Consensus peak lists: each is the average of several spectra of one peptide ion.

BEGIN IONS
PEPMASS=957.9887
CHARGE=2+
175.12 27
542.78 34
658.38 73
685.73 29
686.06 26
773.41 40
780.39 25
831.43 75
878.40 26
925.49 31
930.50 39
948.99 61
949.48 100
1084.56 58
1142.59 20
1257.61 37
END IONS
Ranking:
* LLETMKDVPDDQRQAR, 90%
Chemical formula: C79H135N25O28S | Calculated monoisotopic mass: 1913.9629 Da | Intensity explained: 84% | Bonds covered: 6 of 15 | Source protein: dITP/XTP pyrophosphatase (rdgB, P52061) | Stretches of unproven order: L1-E3, T4-D7, P9-D10, Q12-A15
Interpreted peaks: 175.12: y(1) | 658.38: y(5) | 773.41: y(6) | 1084.56: y(9) | 542.78: y(9)(2+) | 780.39: y(13)(2+) | 831.43: b(7) | 930.50: b(8) | 1142.59: b(10) | 1257.61: b(11) | 948.99: prec-18(2+) | 949.48: prec-17(2+)

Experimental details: The sample was taken from Escherichia coli. Fragmentation used: HCD.